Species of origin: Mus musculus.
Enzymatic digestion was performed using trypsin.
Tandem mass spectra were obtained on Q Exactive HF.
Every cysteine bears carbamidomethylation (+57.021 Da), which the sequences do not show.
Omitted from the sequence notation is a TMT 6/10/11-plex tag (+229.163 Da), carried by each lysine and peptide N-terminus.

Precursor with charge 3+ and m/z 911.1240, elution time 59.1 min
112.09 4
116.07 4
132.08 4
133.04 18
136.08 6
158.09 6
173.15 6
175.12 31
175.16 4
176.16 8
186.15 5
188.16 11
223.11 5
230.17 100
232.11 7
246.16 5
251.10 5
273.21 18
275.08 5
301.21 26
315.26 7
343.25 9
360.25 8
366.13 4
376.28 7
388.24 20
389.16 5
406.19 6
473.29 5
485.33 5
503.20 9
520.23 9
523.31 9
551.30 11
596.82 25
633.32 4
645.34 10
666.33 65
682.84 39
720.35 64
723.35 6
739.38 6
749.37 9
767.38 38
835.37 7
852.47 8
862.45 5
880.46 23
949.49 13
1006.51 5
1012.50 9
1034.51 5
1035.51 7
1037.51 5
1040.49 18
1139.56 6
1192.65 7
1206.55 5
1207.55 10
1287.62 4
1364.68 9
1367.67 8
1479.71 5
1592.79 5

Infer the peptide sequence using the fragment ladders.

In neutral form, the 3+ precursor at m/z 911.1240 has a mass of 2730.350 Da.

Reading the y ions from the C-terminus, with water plus a proton (19.018) as the start:
y1 175.12: +156.10 = R
y2 246.16: +71.04 = A
y3 406.19: +160.03 = C(+57.02)
y4 520.23: +114.04 = N
y5 633.32: +113.09 = L/I
y6 720.35: +87.03 = S
y7 835.37: +115.02 = D
y 1364.68: +529.31 = a stretch that the mass alone does not identify
y 1479.71: +115.03 = D
y 1592.79: +113.08 = L/I
Step from the final y ion to the whole peptide (MH+): 1138.57 = a stretch that the mass alone does not identify

b ladder from the N-terminus, baseline proton = 1.007:
b1 301.21: +300.20 = A with the terminal +229.16
b2 388.24: +87.03 = S
b3 551.30: +163.06 = Y
b4 666.33: +115.03 = D
b5 767.38: +101.05 = T
b6 880.46: +113.08 = L/I
b7 1040.49: +160.03 = C(+57.02)
b8 1139.56: +99.07 = V
b10 1367.67: +228.11 = tentatively D + L/I, or E + V, or M + P, order unknown

Partial sequence: ASYDTLCVLD{529.31}DSLNCAR. Read L as L or I.

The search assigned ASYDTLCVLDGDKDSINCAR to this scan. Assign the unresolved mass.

The gap of 529.31 is GDK[TMT6plex], calculated 529.306.
Calculated mass 2730.336 Da; observed 2730.350 Da.

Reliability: 0.99
Annotation: y1 175.12; y2 246.16; y3 406.19; y4 520.23; y5 633.32; y6 720.35; y7 835.37; y8(2+) 596.82; y10 1364.68; y10(2+) 682.84; y11 1479.71; y12 1592.79; b1 301.21; b2 388.24; b3 551.30; b4 666.33; b5 767.38; b6 880.46; b7 1040.49; b8 1139.56; b10 1367.67; b14(2+) 1006.51; y1-NH3 158.09; y3-NH3 389.16; y4-NH3 503.20; y19-NH3(2+) 1207.55; b5-H2O 749.37; b6-H2O 862.45; a1 273.21; a2 360.25; a3 523.31; a5 739.38; a6 852.47; a7 1012.50; internal SY-CO 223.11; internal SY 251.10; internal NC 275.08; internal SYD 366.13; internal DK 473.29; internal DGDK 645.34; imm(R-NH3) 112.09; imm(C(cam)) 133.04; imm(Y) 136.08; cleaved tag 230.17